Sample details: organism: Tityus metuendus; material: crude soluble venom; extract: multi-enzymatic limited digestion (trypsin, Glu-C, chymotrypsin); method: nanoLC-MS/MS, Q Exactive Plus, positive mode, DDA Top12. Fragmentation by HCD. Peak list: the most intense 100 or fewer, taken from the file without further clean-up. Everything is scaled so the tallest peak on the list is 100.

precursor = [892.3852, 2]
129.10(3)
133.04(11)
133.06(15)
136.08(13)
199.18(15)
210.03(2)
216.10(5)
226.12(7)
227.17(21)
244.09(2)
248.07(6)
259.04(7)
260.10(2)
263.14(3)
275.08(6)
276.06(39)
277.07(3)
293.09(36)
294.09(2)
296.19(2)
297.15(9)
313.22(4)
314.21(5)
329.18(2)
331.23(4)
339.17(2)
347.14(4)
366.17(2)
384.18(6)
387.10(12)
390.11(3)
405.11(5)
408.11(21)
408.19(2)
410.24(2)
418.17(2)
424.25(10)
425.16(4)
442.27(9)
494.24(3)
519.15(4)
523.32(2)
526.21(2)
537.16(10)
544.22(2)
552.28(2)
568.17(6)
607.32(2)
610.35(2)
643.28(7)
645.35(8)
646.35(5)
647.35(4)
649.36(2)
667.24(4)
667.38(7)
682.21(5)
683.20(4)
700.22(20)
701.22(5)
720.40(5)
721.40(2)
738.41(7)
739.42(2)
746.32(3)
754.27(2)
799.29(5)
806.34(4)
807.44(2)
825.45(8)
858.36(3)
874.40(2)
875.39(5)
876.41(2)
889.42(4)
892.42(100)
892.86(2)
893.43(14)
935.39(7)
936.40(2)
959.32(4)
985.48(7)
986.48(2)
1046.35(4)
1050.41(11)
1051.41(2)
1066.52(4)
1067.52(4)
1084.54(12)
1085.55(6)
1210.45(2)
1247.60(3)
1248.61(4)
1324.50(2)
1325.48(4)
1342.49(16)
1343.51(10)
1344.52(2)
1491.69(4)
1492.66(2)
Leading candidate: LLSQPQASCVYEDCNN
Estimated confidence: 90%
Also possible: none found
Modifications: none; Theoretical neutral mass: 1782.7553 Da; Mass error: +0.3 ppm; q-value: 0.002; Precursor neutral mass: 1782.756 Da
Assigned peaks:
133.06 y1
136.08 Y immonium
199.18 a2
227.17 b2
296.19 b3-H2O
297.15 internal PQA
314.21 b3
329.18 internal LSQ
384.18 internal PQAS
424.25 b4-H2O
442.27 b4
649.36 b6-H2O
667.38 b6
720.40 b7-H2O
721.40 b7-H2O isotope
738.41 b7
739.42 b7 isotope
807.44 b8-H2O
825.45 b8
959.32 y8
1046.35 y9
1324.50 y12-H2O
1325.48 y12-NH3
1342.49 y12
1343.51 y12 isotope
1344.52 y12 2nd isotope